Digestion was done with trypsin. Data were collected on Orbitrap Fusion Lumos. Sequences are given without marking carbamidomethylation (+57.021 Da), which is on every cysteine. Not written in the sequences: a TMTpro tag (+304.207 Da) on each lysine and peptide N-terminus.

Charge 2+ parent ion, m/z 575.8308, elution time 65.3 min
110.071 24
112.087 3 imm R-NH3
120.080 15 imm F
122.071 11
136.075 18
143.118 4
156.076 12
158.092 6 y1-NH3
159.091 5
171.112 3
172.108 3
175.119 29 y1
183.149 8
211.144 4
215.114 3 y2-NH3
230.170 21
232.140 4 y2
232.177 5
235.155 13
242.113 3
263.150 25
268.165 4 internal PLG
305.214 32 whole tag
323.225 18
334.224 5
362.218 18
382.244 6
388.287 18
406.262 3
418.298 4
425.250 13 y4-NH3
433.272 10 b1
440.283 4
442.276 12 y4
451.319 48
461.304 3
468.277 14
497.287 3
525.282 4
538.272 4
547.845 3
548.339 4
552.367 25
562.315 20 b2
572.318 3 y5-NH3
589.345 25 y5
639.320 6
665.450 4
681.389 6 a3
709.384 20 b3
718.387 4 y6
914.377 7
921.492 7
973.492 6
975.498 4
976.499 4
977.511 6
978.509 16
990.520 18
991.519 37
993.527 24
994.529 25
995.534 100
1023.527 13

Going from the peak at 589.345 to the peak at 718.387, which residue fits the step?
gap=129.042; residue=glutamate (E); residue mass=129.043

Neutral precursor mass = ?
By the relation M = (m/z − 1.00728) × 2, M is 1149.647 Da.

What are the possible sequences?
- QEFPLGR | high